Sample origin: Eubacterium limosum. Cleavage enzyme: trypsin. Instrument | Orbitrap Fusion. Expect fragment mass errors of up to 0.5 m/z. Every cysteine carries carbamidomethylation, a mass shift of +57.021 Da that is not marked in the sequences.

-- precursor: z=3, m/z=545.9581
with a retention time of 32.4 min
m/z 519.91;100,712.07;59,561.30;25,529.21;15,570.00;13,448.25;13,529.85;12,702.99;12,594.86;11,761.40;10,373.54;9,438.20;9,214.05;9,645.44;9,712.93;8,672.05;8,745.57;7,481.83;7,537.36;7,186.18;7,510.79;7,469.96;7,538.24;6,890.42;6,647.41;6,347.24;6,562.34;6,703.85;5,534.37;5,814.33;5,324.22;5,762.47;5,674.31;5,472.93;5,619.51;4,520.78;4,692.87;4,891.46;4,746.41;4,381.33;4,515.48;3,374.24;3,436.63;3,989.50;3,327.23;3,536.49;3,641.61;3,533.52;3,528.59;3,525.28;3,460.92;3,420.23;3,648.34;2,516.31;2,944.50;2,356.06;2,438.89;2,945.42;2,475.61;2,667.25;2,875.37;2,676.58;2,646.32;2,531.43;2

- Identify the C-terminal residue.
  K, that is, lysine.

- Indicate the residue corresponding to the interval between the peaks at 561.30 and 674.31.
  The gap equals 113.01 and corresponds to leucine or isoleucine (L/I), which has a residue mass of 113.08.

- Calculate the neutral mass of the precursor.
  1634.852 Da, the result of (m/z minus 1.00728) times 3.

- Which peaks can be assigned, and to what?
  186.18,a2
214.05,b2
347.24,y3
373.54,b7++
381.33,y7++
438.20,b8++
448.25,y4
529.21,b10-H2O++
561.30,y5
562.34,y5 isotope
594.86,b11++
645.44,b12++
647.41,b6
648.34,b6 isotope
674.31,y6
702.99,y13-H2O++
712.07,y13++
761.40,y7 or y14++
875.37,b8
890.42,y8
891.46,y8 isotope
989.50,y9

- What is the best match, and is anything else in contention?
  1. NVAAYQVESIITAEK, probability 99%